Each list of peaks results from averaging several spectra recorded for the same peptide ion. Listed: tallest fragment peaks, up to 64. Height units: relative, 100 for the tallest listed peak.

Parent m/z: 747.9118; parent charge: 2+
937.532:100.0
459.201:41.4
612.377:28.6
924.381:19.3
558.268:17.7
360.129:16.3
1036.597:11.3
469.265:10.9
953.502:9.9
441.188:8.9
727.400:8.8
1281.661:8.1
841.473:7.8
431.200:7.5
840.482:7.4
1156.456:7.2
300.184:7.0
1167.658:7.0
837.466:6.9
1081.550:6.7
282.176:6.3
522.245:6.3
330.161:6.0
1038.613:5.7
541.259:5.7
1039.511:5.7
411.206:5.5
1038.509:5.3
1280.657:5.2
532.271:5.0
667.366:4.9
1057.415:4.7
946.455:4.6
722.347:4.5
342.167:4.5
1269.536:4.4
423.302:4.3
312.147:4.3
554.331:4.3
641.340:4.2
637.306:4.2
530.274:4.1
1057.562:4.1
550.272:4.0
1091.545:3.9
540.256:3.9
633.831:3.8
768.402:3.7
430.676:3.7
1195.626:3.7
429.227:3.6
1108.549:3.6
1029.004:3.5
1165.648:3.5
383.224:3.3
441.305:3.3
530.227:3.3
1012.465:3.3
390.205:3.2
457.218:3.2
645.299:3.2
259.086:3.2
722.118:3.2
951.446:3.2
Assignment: VTEEVPLDPLLNR, probability 99%
Modifications: none
Matched intensity: 57%
Bond coverage: 6 of 12
Source protein: Isoamylase SU1, chloroplastic (SU1, O22637)
Location: 124-136
Marked peaks: 937.53 [y8]; 459.20 [b4]; 612.38 [y5]; 558.27 [b5]; 360.13 [internal TEE]; 1036.60 [y9]; 469.27 [y8++]; 441.19 [b4-H2O]; 727.40 [y6]; 841.47 [y7 iso1]; 431.20 [a4]; 840.48 [y7]; 330.16 [b3]; 312.15 [b3-H2O]; 637.31 [b6-H2O]; 530.27 [a5]; 540.26 [b5-H2O]; 768.40 [b7]; 1165.65 [y10]; 259.09 [internal EE]

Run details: The analysed material came from Zea mays. Fragmentation | CID.